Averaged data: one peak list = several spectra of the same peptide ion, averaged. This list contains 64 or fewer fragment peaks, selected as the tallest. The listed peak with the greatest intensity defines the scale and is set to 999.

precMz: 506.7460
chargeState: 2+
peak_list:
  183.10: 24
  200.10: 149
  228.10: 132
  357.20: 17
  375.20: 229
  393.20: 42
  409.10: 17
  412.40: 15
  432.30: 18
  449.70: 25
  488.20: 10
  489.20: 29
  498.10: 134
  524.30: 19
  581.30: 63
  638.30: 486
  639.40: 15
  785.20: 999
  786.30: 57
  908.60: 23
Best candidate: NLFGGDSFR
Confidence in the match: 99%
Modified residues: none | Formula: C45H65N13O14 | Calculated monoisotopic mass: 1011.4774 Da | Cleavages seen: 5 of 8 | Source protein: Uncharacterized J domain-containing protein C3E7.11c (SPBC3E7.11c, O59731) | Protein positions: 94-102 | Stretches of unproven order: D6-R9
Fragment annotation: {"200.10": "a2", "228.10": "b2", "357.20": "b3-H2O", "375.20": "b3", "393.20": "y7++", "432.30": "b4", "449.70": "y8++", "489.20": "b5", "581.30": "y5", "638.30": "y6", "639.40": "y6 isotope", "785.20": "y7", "786.30": "y7 isotope"}

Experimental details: Origin (species): Schizosaccharomyces pombe. For these spectra the fragmentation method was CID. Fragment tolerance: 0.5 m/z.